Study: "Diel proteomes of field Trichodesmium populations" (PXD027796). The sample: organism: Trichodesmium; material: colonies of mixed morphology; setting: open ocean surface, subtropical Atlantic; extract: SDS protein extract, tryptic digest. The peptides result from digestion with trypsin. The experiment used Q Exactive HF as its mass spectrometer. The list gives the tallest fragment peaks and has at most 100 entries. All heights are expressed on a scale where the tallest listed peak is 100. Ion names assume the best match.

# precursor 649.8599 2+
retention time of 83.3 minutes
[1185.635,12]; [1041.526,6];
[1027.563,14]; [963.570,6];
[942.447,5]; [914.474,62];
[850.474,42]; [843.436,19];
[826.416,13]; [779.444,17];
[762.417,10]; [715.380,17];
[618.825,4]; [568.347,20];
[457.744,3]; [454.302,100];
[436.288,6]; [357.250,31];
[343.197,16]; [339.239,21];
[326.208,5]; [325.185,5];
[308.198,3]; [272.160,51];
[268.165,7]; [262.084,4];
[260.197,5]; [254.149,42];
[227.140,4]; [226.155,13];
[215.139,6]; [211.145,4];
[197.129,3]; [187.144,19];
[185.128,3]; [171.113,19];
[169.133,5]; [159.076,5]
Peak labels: 159.08: int. GT, 171.11: b2, 185.13: int. LA, 187.14: int. TL-CO, 197.13: int. TL-H2O, 211.15: int. PL, 215.14: int. TL, 254.15: b3-H2O, 260.20: y2, 262.08: int. M(ox)N, 272.16: b3, 308.20: int. PPL, 339.24: y3-H2O, 343.20: int. GTLA, 357.25: y3, 436.29: y4-H2O, 454.30: y4, 457.74: y8++, 568.35: y5, 715.38: y6, 779.44: y7-CH4SO, 826.42: y7-NH3, 843.44: y7, 850.47: y8-CH4SO, 914.47: y8, 1027.56: y9, 1185.64: y11
Sequence: IGTLAQM(ox)NPPLK
Estimated confidence: high
Close rivals: n/a
Precursor error: -0.9 ppm
Backbone bonds with an ion: 10 of 11
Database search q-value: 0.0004
Order not shown by the fragments: L11-K12